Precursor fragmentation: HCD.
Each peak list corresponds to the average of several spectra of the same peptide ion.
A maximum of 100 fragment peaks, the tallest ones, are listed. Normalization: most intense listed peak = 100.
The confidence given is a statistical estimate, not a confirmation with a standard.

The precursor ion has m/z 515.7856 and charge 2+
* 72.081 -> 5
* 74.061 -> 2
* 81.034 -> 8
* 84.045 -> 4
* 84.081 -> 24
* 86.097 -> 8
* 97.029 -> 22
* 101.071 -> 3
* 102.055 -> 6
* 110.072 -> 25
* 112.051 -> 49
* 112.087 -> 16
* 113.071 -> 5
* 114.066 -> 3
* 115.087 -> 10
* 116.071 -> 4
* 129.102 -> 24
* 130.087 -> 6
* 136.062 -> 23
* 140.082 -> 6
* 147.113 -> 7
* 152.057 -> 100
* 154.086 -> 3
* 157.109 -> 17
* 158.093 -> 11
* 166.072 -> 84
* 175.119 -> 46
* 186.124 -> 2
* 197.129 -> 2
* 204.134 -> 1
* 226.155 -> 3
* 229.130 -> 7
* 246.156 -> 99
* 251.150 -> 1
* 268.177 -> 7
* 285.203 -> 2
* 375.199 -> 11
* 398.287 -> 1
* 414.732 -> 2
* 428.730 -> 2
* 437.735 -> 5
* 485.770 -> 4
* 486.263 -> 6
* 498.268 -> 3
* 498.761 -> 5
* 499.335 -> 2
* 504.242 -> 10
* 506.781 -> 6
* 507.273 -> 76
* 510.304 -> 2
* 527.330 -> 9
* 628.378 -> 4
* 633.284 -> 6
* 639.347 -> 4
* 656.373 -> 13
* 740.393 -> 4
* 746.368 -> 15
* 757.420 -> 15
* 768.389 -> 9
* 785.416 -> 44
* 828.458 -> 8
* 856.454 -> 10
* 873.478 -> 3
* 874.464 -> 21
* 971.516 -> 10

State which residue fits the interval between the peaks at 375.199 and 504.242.
Spacing 129.043 -> glutamate (E), residue mass 129.043.

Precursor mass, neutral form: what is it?
M = (m/z − 1.00728) × 2 = 1029.557 Da.

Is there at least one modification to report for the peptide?
Nope.

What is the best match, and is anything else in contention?
* RKLEEEAR | very strong

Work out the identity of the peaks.
y1 +R (175.119), y2 +A (246.156), y3 +E (375.199), y4 +E (504.242), y5 +E (633.284), y6 +L (746.368), y7 +K (874.464), y7^2 (437.735), b2 +RK (285.203), b3 +L (398.287), b4 +E (527.330), b5 +E (656.373), b6 +E (785.416), b7 +A (856.454), b7^2 (428.730), y1-18 (157.109), y1-17 (158.093), y2-17 (229.130), b2-17 (268.177), b4-17 (510.304), b5-17 (639.347), b6-17 (768.389), a4 (499.335), a5 (628.378), a6 (757.420), a7 (828.458), precursor-18^2 (506.781), precursor-17^2 (507.273), E-18 immonium (84.045), K-17 immonium (84.081), L/I immonium (86.097), E immonium (102.055), R-17 immonium (112.087)

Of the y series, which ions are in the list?
y1, y2, y3, y4, y5, y6 and y7.